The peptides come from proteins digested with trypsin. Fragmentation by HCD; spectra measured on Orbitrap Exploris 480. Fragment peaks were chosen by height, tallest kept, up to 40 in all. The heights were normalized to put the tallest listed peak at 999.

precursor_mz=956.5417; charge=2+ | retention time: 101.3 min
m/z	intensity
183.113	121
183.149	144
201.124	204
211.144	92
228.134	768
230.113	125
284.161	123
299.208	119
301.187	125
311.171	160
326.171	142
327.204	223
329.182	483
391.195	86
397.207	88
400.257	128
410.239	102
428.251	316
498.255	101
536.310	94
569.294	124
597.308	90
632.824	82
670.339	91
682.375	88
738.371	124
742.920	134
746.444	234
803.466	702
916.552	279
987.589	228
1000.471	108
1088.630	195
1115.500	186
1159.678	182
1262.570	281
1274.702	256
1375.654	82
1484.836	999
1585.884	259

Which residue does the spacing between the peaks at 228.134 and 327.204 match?
They sit 99.070 apart, and that matches valine (V) (residue mass 99.068).

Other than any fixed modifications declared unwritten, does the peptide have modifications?
The answer is no.

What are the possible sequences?
GAVVTPIDATAIGPIFELK
Conf.: 0.99

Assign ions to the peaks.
[(536.310, "y4"), (746.444, "y6"), (803.466, "y7"), (916.552, "y8"), (987.589, "y9"), (1088.630, "y10"), (1159.678, "y11"), (1274.702, "y12"), (1484.836, "y14"), (742.920, "y14(2+)"), (1585.884, "y15"), (228.134, "b3"), (327.204, "b4"), (428.251, "b5"), (410.239, "b5-H2O"), (299.208, "a4"), (400.257, "a5"), (183.113, "internal VT-H2O"), (183.149, "internal PI-CO"), (201.124, "internal VT"), (211.144, "internal PI"), (326.171, "internal PID"), (397.207, "internal PIDA"), (498.255, "internal PIDAT"), (569.294, "internal PIDATA")]

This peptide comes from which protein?
Transcriptional regulator, GntR family (Pden_4617, A1BAY6), residues 77 to 95.

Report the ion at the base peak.
mz=1484.836; ion=y14; description=the last 14 residues (PIDATAIGPIFELK), charge 1+

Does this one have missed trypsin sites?
None present.